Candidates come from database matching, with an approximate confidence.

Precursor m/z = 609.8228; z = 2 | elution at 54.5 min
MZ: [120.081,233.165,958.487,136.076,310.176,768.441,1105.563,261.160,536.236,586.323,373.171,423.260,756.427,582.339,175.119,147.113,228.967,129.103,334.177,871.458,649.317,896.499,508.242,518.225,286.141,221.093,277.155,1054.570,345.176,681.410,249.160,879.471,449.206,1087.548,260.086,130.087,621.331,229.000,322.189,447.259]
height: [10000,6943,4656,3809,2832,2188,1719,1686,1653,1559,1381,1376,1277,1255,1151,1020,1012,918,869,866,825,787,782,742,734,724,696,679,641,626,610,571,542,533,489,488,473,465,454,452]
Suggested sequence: IFSDGIYIYK
Assignment confidence: very high
Not ruled out: none close
Calculated mass: 1217.6332 Da | Stretches of unproven order: G5-I6
Fragment assignments: 120.081 imm. F, 233.165 a2, 958.487 y8, 136.076 imm. Y, 310.176 y2, 1105.563 y9, 261.160 b2, 586.323 y4, 373.171 internal SDGI, 423.260 y3, 756.427 y6, 147.113 y1, 129.103 y1-18, 334.177 internal GIY, 871.458 y7, 286.141 internal DGI, 277.155 internal IY, 249.160 internal IY-28, 449.206 internal DGIY, 1087.548 y9-18, 260.086 internal SDG, 130.087 y1-17, 447.259 internal GIYI

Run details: Conditions of this sample: organism: Metallosphaera javensis; material: whole cells; treatment: none (host monoculture). Digestion protease: trypsin. Fragmentation by HCD; spectra measured on Orbitrap Exploris 480.